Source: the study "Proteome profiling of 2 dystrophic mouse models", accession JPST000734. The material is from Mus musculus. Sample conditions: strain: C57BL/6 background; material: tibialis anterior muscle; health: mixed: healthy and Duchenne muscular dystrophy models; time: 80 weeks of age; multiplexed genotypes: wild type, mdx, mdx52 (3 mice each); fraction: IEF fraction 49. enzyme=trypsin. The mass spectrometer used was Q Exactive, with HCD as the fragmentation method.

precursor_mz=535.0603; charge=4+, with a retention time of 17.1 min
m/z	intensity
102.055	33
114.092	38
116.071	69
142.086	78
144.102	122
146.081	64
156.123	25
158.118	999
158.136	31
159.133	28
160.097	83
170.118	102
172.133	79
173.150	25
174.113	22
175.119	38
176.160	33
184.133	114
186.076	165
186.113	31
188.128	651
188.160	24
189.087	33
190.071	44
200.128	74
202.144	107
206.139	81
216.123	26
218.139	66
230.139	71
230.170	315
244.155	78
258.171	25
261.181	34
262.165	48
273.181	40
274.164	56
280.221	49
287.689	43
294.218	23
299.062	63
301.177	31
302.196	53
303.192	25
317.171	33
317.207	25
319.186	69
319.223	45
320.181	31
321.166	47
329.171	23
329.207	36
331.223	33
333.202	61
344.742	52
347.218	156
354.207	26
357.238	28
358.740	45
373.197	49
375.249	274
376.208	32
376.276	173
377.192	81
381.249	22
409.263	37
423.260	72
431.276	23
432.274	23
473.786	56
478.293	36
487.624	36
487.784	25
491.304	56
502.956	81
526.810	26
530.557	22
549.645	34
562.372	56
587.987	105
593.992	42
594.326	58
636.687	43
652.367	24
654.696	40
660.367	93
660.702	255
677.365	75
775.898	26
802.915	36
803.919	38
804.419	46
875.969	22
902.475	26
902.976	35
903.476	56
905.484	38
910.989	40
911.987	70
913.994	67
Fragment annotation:
mz,ion
102.055,Imm-E
230.170,intact tag
294.218,b(1)++
358.740,b(2)++
376.276,y(1)
423.260,b(3)++
487.624,b(6)+++
487.784,b(4)++
491.304,y(2)
530.557,precursor-H2O++++
549.645,b(8)+++
587.987,b(9)+++
677.365,y(4)
775.898,y(9)++
Leading candidate: (tmt)-K(tmt)EEEK(tmt)EGEDK(tmt)
Match probability: 90%
Modified residues: a TMT 6/10/11-plex tag on the N-terminus, a TMT 6/10/11-plex tag on K1, a TMT 6/10/11-plex tag on K5 and a TMT 6/10/11-plex tag on K10
Error: +1.7 ppm
Intensity explained: 14%
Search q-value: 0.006
Source protein: Protein phosphatase 1 regulatory subunit 12A (Ppp1r12a, Q9DBR7)
Protein positions: 824-833
Taxon: Mus musculus